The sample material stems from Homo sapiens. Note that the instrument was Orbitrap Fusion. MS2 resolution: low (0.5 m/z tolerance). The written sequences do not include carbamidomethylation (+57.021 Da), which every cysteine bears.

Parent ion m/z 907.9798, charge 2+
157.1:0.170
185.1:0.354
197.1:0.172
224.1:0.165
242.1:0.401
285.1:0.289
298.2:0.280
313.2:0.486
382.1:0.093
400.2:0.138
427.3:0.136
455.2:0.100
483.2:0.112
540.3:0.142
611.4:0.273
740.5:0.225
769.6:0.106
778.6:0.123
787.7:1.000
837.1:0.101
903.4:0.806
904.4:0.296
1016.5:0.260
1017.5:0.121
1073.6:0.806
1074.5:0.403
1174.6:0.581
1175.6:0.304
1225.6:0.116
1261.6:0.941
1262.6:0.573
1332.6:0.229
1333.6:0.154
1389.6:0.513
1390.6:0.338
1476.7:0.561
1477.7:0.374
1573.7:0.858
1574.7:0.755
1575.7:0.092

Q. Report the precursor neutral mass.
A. With 1.00728 as the proton mass, (m/z − 1.00728) × 2 = 1813.945 Da.

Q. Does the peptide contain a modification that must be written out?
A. Yes, a heavy SILAC label on R18.

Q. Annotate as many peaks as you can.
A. y1 +R[+10.0083] = 185.1, y2 +L = 298.2, y3 +E = 427.3, y4 +L = 540.3, y5 +A = 611.4, y6 +E = 740.5, y7 +Y = 903.4, y8 +I = 1016.5, y9 +G = 1073.6, y10 +T = 1174.6, y11 +S = 1261.6, y12 +A = 1332.6, y13 +G = 1389.6, y14 +S = 1476.7, y15 +P = 1573.7, y15^2+ = 787.7, y16^2+ +V = 837.1, b3 +AAV = 242.1, b6 +PSG = 483.2, y15-H2O^2+ = 778.6, b3-H2O = 224.1, a6 = 455.2, y7 isotope = 904.4, y8 isotope = 1017.5, y9 isotope = 1074.5, y10 isotope = 1175.6, y11 isotope = 1262.6, y12 isotope = 1333.6, y13 isotope = 1390.6, y14 isotope = 1477.7, y15 isotope = 1574.7

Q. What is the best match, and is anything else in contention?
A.
1. AAVPSGASTGIYEALELR[+10.0083] 99%

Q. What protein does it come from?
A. Gamma-enolase (ENO2, P09104), residues 33 to 50 (shared; other genes: 2).